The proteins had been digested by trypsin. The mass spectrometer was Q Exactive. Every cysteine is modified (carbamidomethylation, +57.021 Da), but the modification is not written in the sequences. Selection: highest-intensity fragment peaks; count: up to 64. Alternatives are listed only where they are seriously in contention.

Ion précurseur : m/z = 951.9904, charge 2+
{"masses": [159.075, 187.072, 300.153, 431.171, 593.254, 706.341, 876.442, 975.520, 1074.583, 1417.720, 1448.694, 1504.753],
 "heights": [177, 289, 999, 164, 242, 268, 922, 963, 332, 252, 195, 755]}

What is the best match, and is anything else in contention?
GELVSDDLVVGIIDEAMK
Certainty: almost certain, 99%

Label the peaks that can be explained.
300.153 = b(3); 975.520 = y(9); 876.442 = y(8); 1504.753 = y(14); 1074.583 = y(10); 187.072 = b(2); 706.341 = y(6); 1417.720 = y(13); 593.254 = y(5); 159.075 = a(2)

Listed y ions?
y5, y6, y8, y9, y10, y13 and y14.

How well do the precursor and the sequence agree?
The theoretical m/z is 951.9901, which gives an error of +0.3 ppm.

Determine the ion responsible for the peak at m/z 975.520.
At m/z 975.520: y(9), corresponding to the last 9 residues (VGIIDEAMK), charge 1+.

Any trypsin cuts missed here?
No missed sites.